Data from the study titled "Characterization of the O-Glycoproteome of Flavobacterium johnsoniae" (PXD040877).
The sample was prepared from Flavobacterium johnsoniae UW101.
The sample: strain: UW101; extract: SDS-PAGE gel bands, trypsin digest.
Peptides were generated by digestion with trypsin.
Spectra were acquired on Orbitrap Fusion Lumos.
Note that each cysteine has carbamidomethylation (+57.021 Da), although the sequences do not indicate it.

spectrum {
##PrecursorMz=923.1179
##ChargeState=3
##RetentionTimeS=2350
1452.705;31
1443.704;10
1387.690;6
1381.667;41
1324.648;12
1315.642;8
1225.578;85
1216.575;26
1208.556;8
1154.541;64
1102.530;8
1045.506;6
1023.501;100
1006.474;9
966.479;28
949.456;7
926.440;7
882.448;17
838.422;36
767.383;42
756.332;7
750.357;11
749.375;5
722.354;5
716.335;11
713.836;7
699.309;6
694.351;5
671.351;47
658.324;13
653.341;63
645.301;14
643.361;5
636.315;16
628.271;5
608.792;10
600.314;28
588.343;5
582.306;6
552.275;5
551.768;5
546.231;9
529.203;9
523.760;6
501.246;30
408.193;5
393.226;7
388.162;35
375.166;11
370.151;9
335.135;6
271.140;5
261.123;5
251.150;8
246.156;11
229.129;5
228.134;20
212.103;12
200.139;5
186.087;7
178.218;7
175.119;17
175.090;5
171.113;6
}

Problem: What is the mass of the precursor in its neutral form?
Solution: With 1.00728 as the proton mass, (m/z − 1.00728) × 3 = 2766.332 Da.

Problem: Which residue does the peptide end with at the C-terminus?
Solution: That is arginine (R).

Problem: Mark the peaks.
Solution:
y1: 175.119
y2: 246.156
y3: 393.226
y5: 653.341
y6: 767.383
y7: 838.422
y8: 966.479
y9: 1023.501
y10: 1154.541
y11: 1225.578
y12: 1324.648
y13: 1381.667
y14: 1452.705
b3: 388.162
b4: 501.246
b5: 600.314
b6: 671.351
b8: 882.448
b9: 1045.506
b10: 1102.530
b10^2: 551.768
b11: 1216.575
b11^2: 608.792
b12: 1315.642
b12^2: 658.324
b14: 1443.704
b14^2: 722.354
y2-NH3: 229.129
y5-NH3: 636.315
y6-NH3: 750.357
y8-NH3: 949.456
y9-NH3: 1006.474
y11-NH3: 1208.556
b3-H2O: 370.151
b5-H2O: 582.306
b14-NH3^2: 713.836
a6: 643.361
int. VA: 171.113
int. GQ: 186.087
int. PN: 212.103
int. VAG: 228.134
int. HL: 251.150
int. PY: 261.123
int. GNV: 271.140
int. NYG: 335.135
int. PNY: 375.166
int. PYF: 408.193
int. PNYGN: 546.231
int. PNYGNV: 645.301

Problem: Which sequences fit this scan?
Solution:
1) SYHLVAPNYGNVAGVAMGQANPYFAR [very strong, 99%]

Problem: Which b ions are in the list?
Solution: b3, b4, b5, b6, b8, b9, b10, b11, b12 and b14.

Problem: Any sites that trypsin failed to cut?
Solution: Zero missed sites.

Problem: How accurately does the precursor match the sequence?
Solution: Expected m/z 923.1185; deviation -0.6 ppm.